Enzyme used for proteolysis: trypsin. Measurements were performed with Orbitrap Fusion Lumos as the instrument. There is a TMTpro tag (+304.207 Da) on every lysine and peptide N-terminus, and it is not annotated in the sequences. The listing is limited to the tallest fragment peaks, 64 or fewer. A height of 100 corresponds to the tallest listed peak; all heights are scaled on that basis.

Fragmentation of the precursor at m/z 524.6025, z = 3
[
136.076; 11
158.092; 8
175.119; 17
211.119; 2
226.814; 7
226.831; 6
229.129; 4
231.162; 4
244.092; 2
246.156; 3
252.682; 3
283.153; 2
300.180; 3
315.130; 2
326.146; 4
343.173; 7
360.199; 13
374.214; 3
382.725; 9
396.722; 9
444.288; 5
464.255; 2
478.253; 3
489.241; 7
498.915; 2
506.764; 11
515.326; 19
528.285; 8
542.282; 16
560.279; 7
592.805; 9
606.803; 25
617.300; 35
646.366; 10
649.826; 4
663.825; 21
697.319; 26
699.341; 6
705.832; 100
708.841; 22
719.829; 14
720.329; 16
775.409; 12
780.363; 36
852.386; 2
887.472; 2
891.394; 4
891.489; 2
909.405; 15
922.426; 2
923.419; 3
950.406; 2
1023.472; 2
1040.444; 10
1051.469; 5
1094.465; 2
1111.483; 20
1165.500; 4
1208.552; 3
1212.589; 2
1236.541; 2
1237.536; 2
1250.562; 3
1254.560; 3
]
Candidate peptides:
1) RAMEYGAENAR - 99%
PTMs: only the fixed ones | Calculated monoisotopic mass: 1570.7847 Da | Measured neutral mass: 1570.786 Da | Residues whose order the peaks leave open: none
Fragment annotation:
Imm-Y: 136.08
y1-NH3: 158.09
y1: 175.12
y2-NH3: 229.13
b1++: 231.16
internal-EN: 244.09
y2: 246.16
internal-AEN: 315.13
y3-NH3: 343.17
y3: 360.20
b4++: 396.72
b5++: 478.25
y4: 489.24
b6++: 506.76
b2-NH3: 515.33
b7++: 542.28
y5: 560.28
b8++: 606.80
y6: 617.30
b3-NH3: 646.37
b9++: 663.83
b10++: 699.34
b4-NH3: 775.41
y7: 780.36
y8-H2O: 891.39
y8: 909.41
y9: 1040.44
y10-NH3: 1094.47
y10: 1111.48
b8: 1212.59